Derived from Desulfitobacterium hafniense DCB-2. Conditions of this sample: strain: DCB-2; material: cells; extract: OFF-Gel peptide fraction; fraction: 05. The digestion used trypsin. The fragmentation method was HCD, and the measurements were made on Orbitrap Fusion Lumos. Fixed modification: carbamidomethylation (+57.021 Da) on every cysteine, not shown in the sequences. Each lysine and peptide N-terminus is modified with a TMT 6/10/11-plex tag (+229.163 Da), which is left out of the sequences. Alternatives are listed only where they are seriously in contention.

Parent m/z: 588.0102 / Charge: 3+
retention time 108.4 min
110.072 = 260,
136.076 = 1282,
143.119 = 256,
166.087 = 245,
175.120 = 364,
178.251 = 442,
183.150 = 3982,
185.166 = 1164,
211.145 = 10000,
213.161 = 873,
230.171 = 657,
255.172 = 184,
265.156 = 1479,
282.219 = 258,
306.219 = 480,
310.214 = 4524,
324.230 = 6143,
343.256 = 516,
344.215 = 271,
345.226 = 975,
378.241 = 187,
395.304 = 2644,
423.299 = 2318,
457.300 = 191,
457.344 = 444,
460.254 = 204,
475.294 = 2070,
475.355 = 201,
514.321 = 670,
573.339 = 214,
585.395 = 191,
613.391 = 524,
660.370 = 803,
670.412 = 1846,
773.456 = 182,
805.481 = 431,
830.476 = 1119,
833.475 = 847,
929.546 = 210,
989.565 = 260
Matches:
1) NIGVGYVGISLDGLR (0.99)
Calculated monoisotopic mass: 1760.9988 Da
Peak assignments:
110.072 = 260 (?),
136.076 = 1282 (Imm-Y),
143.119 = 256 (?),
166.087 = 245 (?),
175.120 = 364 (y1),
178.251 = 442 (?),
183.150 = 3982 (?),
185.166 = 1164 (?),
211.145 = 10000 (?),
213.161 = 873 (?),
230.171 = 657 (cleaved tag),
255.172 = 184 (?),
265.156 = 1479 (?),
282.219 = 258 (?),
306.219 = 480 (?),
310.214 = 4524 (?),
324.230 = 6143 (?),
343.256 = 516 (?),
344.215 = 271 (b1),
345.226 = 975 (y3),
378.241 = 187 (?),
395.304 = 2644 (?),
423.299 = 2318 (?),
457.300 = 191 (b2),
457.344 = 444 (?),
460.254 = 204 (y4),
475.294 = 2070 (?),
475.355 = 201 (?),
514.321 = 670 (b3),
573.339 = 214 (y5),
585.395 = 191 (a4),
613.391 = 524 (b4),
660.370 = 803 (y6),
670.412 = 1846 (b5),
773.456 = 182 (y7),
805.481 = 431 (a6),
830.476 = 1119 (y8),
833.475 = 847 (b6),
929.546 = 210 (y9),
989.565 = 260 (b8)